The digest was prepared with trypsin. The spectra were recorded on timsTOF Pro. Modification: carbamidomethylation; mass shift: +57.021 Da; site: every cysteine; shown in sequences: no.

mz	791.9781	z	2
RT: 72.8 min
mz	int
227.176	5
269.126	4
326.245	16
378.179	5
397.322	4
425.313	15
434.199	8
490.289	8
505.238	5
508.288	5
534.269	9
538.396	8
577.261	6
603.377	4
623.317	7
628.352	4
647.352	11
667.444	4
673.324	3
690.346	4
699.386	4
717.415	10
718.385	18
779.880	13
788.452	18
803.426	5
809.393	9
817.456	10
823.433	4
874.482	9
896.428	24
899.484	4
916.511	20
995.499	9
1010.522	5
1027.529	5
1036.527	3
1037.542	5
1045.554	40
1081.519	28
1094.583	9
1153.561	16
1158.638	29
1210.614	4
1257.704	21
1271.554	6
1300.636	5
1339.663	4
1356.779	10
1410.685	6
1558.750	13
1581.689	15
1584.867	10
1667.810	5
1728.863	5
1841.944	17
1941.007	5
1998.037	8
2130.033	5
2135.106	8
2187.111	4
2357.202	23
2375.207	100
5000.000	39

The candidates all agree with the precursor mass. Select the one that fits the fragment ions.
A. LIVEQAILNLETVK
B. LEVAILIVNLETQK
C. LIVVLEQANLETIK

Best fit: C

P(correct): 0.99
Explained peaks: y9 at 1045.55, y10 at 1158.64, y11 at 1257.70, y8 at 916.51, y7 at 788.45, b3 at 326.25, b4 at 425.31, y12 at 1356.78, y6 at 717.42, y4 at 490.29, b5 at 538.40, b2 at 227.18, y8-NH3 at 899.48, y5 at 603.38, b6 at 667.44